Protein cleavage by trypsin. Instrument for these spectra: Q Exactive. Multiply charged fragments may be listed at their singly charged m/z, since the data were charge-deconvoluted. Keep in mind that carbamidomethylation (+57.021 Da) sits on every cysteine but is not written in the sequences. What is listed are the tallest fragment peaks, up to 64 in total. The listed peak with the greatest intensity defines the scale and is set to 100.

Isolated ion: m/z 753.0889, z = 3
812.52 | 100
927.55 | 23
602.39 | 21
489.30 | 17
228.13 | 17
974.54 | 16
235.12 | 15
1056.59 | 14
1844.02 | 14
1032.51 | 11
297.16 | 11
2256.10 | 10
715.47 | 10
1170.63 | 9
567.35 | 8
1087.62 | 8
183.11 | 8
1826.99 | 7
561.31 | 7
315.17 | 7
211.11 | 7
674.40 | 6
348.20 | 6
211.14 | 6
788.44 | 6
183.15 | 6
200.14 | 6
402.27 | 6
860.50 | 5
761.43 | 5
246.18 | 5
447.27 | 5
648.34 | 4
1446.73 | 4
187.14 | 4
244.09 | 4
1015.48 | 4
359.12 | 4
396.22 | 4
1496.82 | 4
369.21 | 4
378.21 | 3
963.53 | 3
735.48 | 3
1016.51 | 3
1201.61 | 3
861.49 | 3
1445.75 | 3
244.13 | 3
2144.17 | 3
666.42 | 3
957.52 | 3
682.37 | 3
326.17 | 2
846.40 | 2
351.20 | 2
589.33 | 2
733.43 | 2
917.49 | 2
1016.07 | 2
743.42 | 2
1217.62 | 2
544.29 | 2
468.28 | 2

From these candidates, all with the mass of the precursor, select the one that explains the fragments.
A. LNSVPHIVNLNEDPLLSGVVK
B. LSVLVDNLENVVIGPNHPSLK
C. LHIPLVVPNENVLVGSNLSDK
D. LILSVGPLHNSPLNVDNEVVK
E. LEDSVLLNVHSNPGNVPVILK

Result: A, LNSVPHIVNLNEDPLLSGVVK. b and y ion matches: 20 for A, 1 for B, 1 for C, 3 for D and 2 for E.

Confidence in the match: almost certain, 99%
Fragment annotation: 246.18 = y2; 402.27 = y4; 489.30 = y5; 602.39 = y6; 715.47 = y7; 812.52 = y8; 927.55 = y9; 1056.59 = y10; 1170.63 = y11; 1496.82 = y14; 1844.02 = y17; 2144.17 = y20; 228.13 = b2; 315.17 = b3; 648.34 = b6; 761.43 = b7; 860.50 = b8; 974.54 = b9; 1087.62 = b10; 1445.75 = b13; 1826.99 = y17-NH3; 211.11 = b2-NH3; 297.16 = b3-H2O; 396.22 = b4-H2O; 743.42 = b7-H2O; 957.52 = b9-NH3; 200.14 = a2; 733.43 = a7; 183.15 = PL-CO internal; 211.14 = PL internal; 235.12 = PH internal; 244.09 = NE internal; 244.13 = SGV internal; 326.17 = DPL internal; 348.20 = PHI internal; 359.12 = NED internal; 447.27 = VPHI internal; 468.28 = PLLSG internal; 561.31 = PHIVN internal; 567.35 = PLLSGV internal; 674.40 = PHIVNL internal